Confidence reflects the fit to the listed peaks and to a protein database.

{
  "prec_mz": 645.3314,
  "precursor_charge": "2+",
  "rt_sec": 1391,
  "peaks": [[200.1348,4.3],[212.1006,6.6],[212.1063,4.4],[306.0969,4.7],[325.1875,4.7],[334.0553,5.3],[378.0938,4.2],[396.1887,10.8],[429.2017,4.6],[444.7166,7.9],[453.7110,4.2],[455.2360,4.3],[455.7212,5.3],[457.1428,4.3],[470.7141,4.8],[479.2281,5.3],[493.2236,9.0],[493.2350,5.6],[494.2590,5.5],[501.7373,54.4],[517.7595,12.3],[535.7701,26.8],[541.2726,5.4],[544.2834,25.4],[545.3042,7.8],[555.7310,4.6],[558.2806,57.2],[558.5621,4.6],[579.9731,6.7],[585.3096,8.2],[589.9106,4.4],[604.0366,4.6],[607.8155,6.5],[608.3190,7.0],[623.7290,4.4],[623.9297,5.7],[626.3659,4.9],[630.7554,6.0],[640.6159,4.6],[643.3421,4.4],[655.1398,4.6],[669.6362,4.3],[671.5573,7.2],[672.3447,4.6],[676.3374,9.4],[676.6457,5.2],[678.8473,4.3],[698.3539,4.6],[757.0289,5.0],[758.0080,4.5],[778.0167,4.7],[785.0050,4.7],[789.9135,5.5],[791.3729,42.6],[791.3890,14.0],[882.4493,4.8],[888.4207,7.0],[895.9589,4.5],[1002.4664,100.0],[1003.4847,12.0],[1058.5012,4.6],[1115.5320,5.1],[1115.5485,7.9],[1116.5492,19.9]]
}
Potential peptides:
#1 STSRIMDPNIVG - 0.99
Formula: C53H92N16O19S | Calculated monoisotopic mass: 1288.6445 Da | Precursor mass error: +2.9 ppm | Share of listed intensity explained: 50% | Backbone bonds with an ion: 7 of 11 | Source protein: ATP synthase F(1) complex catalytic subunit beta, mitochondrial (Atp5f1b, P56480) | Residues: 403-414 | Organism: Mus musculus | Stretches of unproven order: S1-I5
Peak annotations:
int. PNI	325.19
b7^2	396.19
b8^2	444.72
b9-NH3^2	493.22
b9^2	501.74
b5	545.30
b10^2	558.28
b11^2	607.82
b11^2 M+1	608.32
b6	676.34
b7	791.37
b8	888.42
b9	1002.47
b10	1115.55

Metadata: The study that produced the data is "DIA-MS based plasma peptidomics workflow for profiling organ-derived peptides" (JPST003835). The specimen is from Mus musculus. The peptides were not produced by a protease digestion step. Mass spectrometer: timsTOF HT.